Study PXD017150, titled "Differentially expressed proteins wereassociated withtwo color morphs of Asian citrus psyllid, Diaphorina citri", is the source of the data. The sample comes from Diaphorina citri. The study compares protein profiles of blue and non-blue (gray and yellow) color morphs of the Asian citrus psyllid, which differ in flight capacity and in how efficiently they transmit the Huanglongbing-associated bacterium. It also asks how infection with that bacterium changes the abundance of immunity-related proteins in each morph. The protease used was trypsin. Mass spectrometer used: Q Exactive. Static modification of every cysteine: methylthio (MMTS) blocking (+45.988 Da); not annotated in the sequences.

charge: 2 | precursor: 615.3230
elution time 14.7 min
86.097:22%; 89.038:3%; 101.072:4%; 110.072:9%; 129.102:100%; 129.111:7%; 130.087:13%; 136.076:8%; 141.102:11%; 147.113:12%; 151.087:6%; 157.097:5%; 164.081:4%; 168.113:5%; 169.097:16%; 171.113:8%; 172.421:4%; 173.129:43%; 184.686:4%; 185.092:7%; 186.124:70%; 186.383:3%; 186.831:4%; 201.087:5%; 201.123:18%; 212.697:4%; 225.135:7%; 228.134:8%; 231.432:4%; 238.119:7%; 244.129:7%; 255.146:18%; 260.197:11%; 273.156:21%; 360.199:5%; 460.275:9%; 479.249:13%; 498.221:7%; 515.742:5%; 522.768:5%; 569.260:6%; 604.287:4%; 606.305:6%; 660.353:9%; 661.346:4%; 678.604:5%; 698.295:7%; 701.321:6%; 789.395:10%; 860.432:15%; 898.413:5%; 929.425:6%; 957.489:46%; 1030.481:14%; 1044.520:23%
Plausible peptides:
* GKSPAEAEAELK (confidence 99%)
Precursor mass error: +1.2 ppm | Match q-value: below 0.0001
What each peak is: y1 +K = 147.113, y2 +L = 260.197, y4 +AE = 460.275, y6 +AE = 660.353, y7 +E = 789.395, y8 +A = 860.432, y9 +P = 957.489, y9²⁺ = 479.249, y10 +S = 1044.520, y10²⁺ = 522.768, b2 +GK = 186.124, b3 +S = 273.156, y1-H2O = 129.102, y1-NH3 = 130.087, b2-H2O = 168.113, b2-NH3 = 169.097, b3-H2O = 255.146, internal SP-CO = 157.097, internal SP = 185.092, internal AE = 201.087, internal PAEAE = 498.221, internal PAEAEA = 569.260, immonium L/I = 86.097